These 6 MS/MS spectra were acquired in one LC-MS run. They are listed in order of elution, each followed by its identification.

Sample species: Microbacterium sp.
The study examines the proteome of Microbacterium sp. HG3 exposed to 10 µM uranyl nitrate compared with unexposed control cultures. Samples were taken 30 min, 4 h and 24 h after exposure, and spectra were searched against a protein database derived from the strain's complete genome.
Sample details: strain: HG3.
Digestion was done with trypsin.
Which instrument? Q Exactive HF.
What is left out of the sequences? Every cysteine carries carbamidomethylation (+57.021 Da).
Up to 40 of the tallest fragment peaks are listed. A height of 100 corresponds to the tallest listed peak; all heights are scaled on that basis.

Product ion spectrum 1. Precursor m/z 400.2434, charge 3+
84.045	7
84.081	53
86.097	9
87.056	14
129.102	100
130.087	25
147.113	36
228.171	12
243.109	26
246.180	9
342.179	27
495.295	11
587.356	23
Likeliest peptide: VKTPSVNQVVK
ID confidence: 0.90
Calculated mass: 1197.7081 Da; Matched intensity: 90%; Bond coverage: 4 of 10; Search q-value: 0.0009; Source protein: Sugar ABC transporter ATP-binding protein (NMQ05_16050, A0ACD4B5C2); Measured neutral mass: 1197.708 Da
Fragment ions: {"imm(Q-17)": 84.045, "imm(K-17)": 84.081, "imm(N)": 87.056, "y1-18": 129.102, "y1-17": 130.087, "y1": 147.113, "b2": 228.171, "y2": 246.180, "internal-VNQ": 342.179, "b5-18": 495.295, "y5": 587.356}

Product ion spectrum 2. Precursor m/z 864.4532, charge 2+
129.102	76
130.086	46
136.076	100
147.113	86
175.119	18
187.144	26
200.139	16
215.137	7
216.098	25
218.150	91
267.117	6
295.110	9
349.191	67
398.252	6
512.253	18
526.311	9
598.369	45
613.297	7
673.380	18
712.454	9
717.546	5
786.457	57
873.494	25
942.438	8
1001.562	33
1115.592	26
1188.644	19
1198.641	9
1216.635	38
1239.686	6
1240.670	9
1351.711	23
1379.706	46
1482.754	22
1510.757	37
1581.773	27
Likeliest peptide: RIQQFLSQNTYMAK
ID confidence: 0.99
Calculated mass: 1726.8825 Da; Matched intensity: 88%; Bond coverage: 11 of 13; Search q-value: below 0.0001; Measured neutral mass: 1726.892 Da
Fragment ions: {"y1-18": 129.102, "y1-17": 130.086, "imm(Y)": 136.076, "y1": 147.113, "y2-18": 200.139, "internal-SQ": 216.098, "y2": 218.150, "internal-YM-28": 267.117, "internal-YM": 295.110, "y3": 349.191, "b3": 398.252, "y4": 512.253, "b4": 526.311, "y5": 613.297, "b5": 673.380, "b6": 786.457, "b7": 873.494, "y8": 942.438, "b8": 1001.562, "b9": 1115.592, "a10": 1188.644, "b10-18": 1198.641, "b10": 1216.635, "a11": 1351.711, "b11": 1379.706, "a12": 1482.754, "b12": 1510.757, "b13": 1581.773}

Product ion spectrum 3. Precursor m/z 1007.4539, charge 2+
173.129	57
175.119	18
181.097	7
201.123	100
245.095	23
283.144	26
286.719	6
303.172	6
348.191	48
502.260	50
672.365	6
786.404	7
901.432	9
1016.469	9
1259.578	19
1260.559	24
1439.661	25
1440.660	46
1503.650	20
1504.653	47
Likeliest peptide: TVFYPM(ox)GWDDNGLPTER
ID confidence: 0.99
Calculated mass: 2012.8938 Da; Matched intensity: 71%; Bond coverage: 10 of 16; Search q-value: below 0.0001; Measured neutral mass: 2012.893 Da
Fragment ions: {"a2": 173.129, "y1": 175.119, "b2": 201.123, "internal-PM(ox)": 245.095, "b3": 348.191, "y4": 502.260, "y6": 672.365, "y7": 786.404, "y8": 901.432, "y9": 1016.469, "y11": 1259.578, "y13-64": 1439.661, "y13": 1503.650}

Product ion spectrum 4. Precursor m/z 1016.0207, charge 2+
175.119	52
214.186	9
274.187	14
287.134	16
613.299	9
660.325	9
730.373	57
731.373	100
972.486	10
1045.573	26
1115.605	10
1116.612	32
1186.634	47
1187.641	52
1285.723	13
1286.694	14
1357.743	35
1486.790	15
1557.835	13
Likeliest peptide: TGQTSAEAVAASLALAEVADR
ID confidence: 0.90
Calculated mass: 2030.0280 Da; Matched intensity: 37%; Bond coverage: 6 of 20; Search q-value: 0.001; Measured neutral mass: 2030.027 Da
Fragment ions: {"y1": 175.119, "b3": 287.134, "y6": 660.325, "y11": 1115.605, "y12": 1186.634, "y12 M+1": 1187.641, "y13": 1285.723}

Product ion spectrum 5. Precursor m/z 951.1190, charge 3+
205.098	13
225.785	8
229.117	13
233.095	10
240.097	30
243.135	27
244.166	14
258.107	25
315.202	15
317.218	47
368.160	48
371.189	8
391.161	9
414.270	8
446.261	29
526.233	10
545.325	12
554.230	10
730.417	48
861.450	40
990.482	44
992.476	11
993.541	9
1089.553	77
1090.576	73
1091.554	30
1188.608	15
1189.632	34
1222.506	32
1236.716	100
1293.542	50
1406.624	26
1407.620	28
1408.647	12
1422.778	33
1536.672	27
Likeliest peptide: MTTTSHFDSVDALEQVVEMGQVEGIK
ID confidence: 0.90
Calculated mass: 2850.3416 Da; Matched intensity: 46%; Bond coverage: 9 of 25; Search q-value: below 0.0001; Measured neutral mass: 2850.335 Da
Fragment ions: {"a2": 205.098, "internal-VE": 229.117, "b2": 233.095, "internal-EQ-18": 240.097, "internal-LE": 243.135, "internal-EQ": 258.107, "y3": 317.218, "internal-LEQ": 371.189, "y4": 446.261, "y5": 545.325, "y8": 861.450, "y10": 1089.553, "b11": 1222.506, "b12": 1293.542, "b13": 1406.624, "b13 M+1": 1407.620}
Further peaks fit a co-eluting peptide: FGYIDAPEGVDVILVAPK, 2+, precursor 952.02. Ions: y2 244.166, y3 315.202, b3 368.160, y4 414.270, y12 1236.716, y14 1422.778

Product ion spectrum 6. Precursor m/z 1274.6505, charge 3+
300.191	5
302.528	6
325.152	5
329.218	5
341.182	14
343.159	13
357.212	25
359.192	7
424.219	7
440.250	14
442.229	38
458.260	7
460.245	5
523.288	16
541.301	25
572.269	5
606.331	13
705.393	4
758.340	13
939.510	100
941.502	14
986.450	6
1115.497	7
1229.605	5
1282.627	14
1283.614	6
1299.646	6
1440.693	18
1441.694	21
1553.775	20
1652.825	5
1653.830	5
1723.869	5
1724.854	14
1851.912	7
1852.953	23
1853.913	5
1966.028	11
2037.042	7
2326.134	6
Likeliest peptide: SAVVTTPMITEADIDEIALGAAVLGTGGGGDPHVGSLMAK
ID confidence: 0.90
Calculated mass: 3820.9227 Da; Matched intensity: 58%; Bond coverage: 11 of 39; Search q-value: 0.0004; Measured neutral mass: 3820.930 Da
Fragment ions: {"internal-VVT": 300.191, "a4": 329.218, "b4": 357.212, "b5-18": 440.250, "b5": 458.260, "b6-18": 541.301, "y6": 606.331, "y7": 705.393, "y9": 939.510, "y14": 1282.627, "y16": 1440.693, "y16 M+1": 1441.694, "y17": 1553.775, "y18": 1652.825, "y18 M+1": 1653.830, "y19": 1723.869, "y36-17(2+)": 1724.854, "y21": 1851.912}